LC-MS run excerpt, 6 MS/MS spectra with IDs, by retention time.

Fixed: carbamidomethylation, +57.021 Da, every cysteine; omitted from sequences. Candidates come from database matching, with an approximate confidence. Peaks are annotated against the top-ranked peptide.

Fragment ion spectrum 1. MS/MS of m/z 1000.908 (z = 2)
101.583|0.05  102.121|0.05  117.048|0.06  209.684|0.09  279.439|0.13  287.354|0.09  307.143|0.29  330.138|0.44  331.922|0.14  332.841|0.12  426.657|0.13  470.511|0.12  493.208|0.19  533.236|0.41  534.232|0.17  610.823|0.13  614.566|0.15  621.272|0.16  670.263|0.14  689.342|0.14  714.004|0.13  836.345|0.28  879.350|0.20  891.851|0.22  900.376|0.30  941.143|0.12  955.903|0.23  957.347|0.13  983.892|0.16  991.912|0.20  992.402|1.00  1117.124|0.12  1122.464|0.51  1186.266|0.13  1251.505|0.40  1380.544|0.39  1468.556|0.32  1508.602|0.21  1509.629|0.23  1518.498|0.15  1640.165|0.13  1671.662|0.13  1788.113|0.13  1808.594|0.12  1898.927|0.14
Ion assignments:
y2 +CK	307.143
y4 +PE	533.236
y5 +R	689.342
y9	1122.464
y10 +E	1251.505
y11 +E	1380.544
y12 +Q	1508.602
y13 +Y	1671.662
y13^2	836.345
y14^2 +Q	900.376
b3 +SNQ	330.138
b4 +Y	493.208
b5 +Q	621.272
b7 +EE	879.350
b12	1468.556
y14-NH3^2	891.851
precursor-H2O^2	991.912
precursor-NH3^2	992.402
NQYQ internal	534.232
Proposed peptide: SNQYQEEGCSERPECK
Posterior probability: 99%

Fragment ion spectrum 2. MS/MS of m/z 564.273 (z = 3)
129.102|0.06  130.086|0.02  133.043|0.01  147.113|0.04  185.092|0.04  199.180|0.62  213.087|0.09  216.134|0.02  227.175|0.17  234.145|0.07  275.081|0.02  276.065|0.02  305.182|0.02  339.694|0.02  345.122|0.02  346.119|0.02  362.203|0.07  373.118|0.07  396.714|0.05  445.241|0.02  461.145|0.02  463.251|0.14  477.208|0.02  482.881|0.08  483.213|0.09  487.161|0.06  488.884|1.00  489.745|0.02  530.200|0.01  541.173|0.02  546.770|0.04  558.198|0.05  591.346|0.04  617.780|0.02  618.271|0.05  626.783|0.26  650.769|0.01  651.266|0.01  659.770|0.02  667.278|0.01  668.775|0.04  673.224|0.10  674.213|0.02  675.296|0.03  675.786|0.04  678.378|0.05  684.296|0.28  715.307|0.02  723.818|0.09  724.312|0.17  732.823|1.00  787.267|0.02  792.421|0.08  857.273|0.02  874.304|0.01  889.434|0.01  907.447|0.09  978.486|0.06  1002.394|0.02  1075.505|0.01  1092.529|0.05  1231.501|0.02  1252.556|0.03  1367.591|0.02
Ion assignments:
y1 +K	147.113
y2 +S	234.145
y3 +A	305.182
y4 +G	362.203
y5 +T	463.251
y6 +K	591.346
y7 +S	678.378
y7^2	339.694
y8 +N	792.421
y8^2	396.714
y9 +D	907.447
y10 +A	978.486
y10^2	489.745
y11 +N	1092.529
y11^2	546.770
y12 +C	1252.556
y12^2	626.783
y13 +D	1367.591
y13^2	684.296
y14^2 +P	732.823
y14^3	488.884
b2 +II	227.175
y1-H2O	129.102
y1-NH3	130.086
y2-H2O	216.134
y5-H2O	445.241
y9-H2O	889.434
y11-NH3	1075.505
y12-H2O^2	617.780
y12-NH3^2	618.271
y13-H2O^2	675.296
y13-NH3^2	675.786
y14-H2O^2	723.818
y14-NH3^2	724.312
a2	199.180
PD-CO internal	185.092
PD internal	213.087
CN internal	275.081
DC internal	276.065
CNA internal	346.119
PDC internal	373.118
DCNA internal	461.145
PDCN internal	487.161
PDCNA internal	558.198
PDCNAD internal	673.224
C(cam) immonium	133.043
Proposed peptide: IIPDCNADNSKTGASK
Posterior probability: 99%

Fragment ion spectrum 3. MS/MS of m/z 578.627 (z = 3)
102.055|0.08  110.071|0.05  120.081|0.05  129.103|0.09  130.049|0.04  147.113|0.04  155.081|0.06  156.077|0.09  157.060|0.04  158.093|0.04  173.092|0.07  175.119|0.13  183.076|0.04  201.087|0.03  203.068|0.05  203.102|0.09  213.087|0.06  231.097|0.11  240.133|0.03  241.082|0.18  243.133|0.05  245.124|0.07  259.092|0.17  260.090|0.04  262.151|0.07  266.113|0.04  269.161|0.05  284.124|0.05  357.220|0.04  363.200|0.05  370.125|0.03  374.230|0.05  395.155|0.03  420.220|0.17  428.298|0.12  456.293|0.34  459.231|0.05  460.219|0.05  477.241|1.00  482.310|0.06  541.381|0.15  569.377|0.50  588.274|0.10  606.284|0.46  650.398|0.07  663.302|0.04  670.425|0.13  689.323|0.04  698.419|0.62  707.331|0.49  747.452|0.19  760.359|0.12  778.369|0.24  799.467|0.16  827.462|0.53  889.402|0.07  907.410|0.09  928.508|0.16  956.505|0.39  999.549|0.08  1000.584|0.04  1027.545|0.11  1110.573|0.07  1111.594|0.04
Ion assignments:
y1 +R	175.119
y2 +S	262.151
y3 +T	363.200
y4 +G	420.220
y5 +G	477.241
y6 +E	606.284
y7 +T	707.331
y8 +A	778.369
y9 +E	907.410
y13^2	689.323
b4	456.293
b5 +L	569.377
b6 +E	698.419
b7 +E	827.462
b8 +E	956.505
b9 +A	1027.545
y1-NH3	158.093
y2-NH3	245.124
y5-H2O	459.231
y5-NH3	460.219
y6-H2O	588.274
y8-H2O	760.359
y9-H2O	889.402
b10-H2O	1110.573
a4	428.298
a5	541.381
a6	670.425
a7	799.467
a8	928.508
a9	999.549
AT-H2O internal	155.081
AT internal	173.092
EA-H2O internal	183.076
EA internal	201.087
TE-CO internal	203.102
TE-H2O internal	213.087
TE internal	231.097
EE-H2O internal	241.082
LE internal	243.133
EE internal	259.092
E immonium	102.055
Proposed peptide: RLSVLEEEATEGGTSR
Posterior probability: 99%

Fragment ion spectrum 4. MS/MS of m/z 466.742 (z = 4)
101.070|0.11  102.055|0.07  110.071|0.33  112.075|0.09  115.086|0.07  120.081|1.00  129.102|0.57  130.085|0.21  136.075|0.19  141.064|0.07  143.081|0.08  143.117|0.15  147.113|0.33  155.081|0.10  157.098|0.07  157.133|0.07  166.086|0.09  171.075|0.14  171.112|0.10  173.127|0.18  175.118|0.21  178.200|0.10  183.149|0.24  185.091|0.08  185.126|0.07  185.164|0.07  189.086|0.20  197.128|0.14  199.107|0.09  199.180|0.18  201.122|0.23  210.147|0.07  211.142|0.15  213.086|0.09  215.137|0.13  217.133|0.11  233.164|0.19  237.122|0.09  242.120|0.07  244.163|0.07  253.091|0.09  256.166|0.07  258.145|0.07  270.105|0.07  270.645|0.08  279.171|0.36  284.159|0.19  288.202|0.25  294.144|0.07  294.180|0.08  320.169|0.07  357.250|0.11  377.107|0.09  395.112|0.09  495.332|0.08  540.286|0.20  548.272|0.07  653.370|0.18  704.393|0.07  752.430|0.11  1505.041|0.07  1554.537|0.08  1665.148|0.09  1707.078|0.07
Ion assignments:
y1 +R	175.118
y2 +L	288.202
y4 +HD	540.286
y4^2	270.645
y5 +L	653.370
y6 +V	752.430
Q immonium	101.070
H immonium	110.071
F immonium	120.081
Proposed peptide: AQGSHQIDFQVLHDLR
Posterior probability: 90%

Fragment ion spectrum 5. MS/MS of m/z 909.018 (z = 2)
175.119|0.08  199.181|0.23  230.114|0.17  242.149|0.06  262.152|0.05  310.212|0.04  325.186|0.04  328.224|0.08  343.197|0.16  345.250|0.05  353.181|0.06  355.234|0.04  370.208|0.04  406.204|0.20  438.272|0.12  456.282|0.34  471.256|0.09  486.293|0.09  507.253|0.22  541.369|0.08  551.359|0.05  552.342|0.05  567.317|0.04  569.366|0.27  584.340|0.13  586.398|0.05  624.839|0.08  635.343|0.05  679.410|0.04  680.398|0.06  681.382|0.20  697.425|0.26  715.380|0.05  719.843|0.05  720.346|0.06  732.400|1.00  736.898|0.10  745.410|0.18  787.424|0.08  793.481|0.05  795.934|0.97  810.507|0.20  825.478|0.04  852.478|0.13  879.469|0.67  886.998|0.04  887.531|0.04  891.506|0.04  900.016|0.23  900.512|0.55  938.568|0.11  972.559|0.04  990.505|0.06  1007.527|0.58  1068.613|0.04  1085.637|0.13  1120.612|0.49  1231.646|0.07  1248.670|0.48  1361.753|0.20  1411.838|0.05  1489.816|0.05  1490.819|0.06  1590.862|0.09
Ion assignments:
y1 +R	175.119
y2 +S	262.152
y4 +GS	406.204
y5 +T	507.253
y6 +K	635.343
y7 +P	732.400
y8 +F	879.469
y9 +Q	1007.527
y10 +L	1120.612
y11 +Q	1248.670
y11^2	624.839
y12 +L	1361.753
y12^2	681.382
y13 +Q	1489.816
y13^2	745.410
y14 +T	1590.862
y14^2	795.934
y15^2 +I	852.478
b3 +IIT	328.224
b4 +Q	456.282
b5 +L	569.366
b6 +Q	697.425
b7 +L	810.507
b8 +Q	938.568
b9 +F	1085.637
b12 +PKT	1411.838
y7-NH3	715.380
y9-NH3	990.505
y11-NH3	1231.646
y13-NH3^2	736.898
y14-NH3^2	787.424
b3-H2O	310.212
b4-H2O	438.272
b5-H2O	551.359
b5-NH3	552.342
b6-H2O	679.410
b6-NH3	680.398
b7-NH3	793.481
b9-NH3	1068.613
a2	199.181
a5	541.369
precursor-H2O^2	900.016
precursor-NH3^2	900.512
TQ internal	230.114
QL internal	242.149
ITQ-H2O internal	325.186
ITQ internal	343.197
LQL internal	355.234
QLQ internal	370.208
TQLQ internal	471.256
y13 M+1	1490.819
Proposed peptide: IITQLQLQFPKTGSSR
Posterior probability: 99%

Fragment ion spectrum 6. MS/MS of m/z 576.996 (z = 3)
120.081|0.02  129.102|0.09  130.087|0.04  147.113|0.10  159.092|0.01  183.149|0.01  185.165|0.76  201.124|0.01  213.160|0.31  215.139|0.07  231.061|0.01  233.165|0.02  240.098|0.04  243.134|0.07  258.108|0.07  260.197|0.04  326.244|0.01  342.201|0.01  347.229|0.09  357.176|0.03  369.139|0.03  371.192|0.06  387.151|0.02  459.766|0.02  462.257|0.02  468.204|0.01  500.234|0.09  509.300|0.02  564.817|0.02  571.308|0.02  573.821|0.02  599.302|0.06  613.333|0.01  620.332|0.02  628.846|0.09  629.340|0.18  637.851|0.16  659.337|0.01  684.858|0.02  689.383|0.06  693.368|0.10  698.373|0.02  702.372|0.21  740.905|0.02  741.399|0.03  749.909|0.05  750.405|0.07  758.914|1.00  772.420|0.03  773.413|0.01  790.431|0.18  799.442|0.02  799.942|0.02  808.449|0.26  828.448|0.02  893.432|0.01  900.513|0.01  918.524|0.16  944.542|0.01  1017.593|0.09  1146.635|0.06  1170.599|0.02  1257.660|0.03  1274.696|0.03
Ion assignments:
y1 +K	147.113
y2 +L	260.197
y3 +S	347.229
y4 +D	462.257
y6 +LN	689.383
y7 +T	790.431
y8 +K	918.524
y8^2	459.766
y9 +V	1017.593
y9^2	509.300
y10 +E	1146.635
y10^2	573.821
y11 +Q	1274.696
y11^2	637.851
y12^2 +E	702.372
y13^2 +L	758.914
y14^2 +V	808.449
b2 +IV	213.160
b3 +L	326.244
y1-H2O	129.102
y1-NH3	130.087
y7-H2O	772.420
y8-H2O	900.513
y10-H2O^2	564.817
y11-NH3	1257.660
y11-H2O^2	628.846
y11-NH3^2	629.340
y12-H2O^2	693.368
y13-H2O^2	749.909
y13-NH3^2	750.405
y14-H2O^2	799.442
y14-NH3^2	799.942
a2	185.165
SL internal	201.124
TL internal	215.139
EQ-H2O internal	240.098
LE internal	243.134
EQ internal	258.108
VLE internal	342.201
QEV internal	357.176
EQE-H2O internal	369.139
LEQ internal	371.192
EQE internal	387.151
LEQE internal	500.234
Proposed peptide: IVLEQEVKTLNDSLK
Posterior probability: 99%

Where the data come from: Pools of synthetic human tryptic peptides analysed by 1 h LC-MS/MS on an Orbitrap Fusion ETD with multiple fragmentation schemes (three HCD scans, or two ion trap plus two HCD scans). Recorded for this sample: run type: standard. Peptide fragmentation: HCD. Material: synthetic peptides.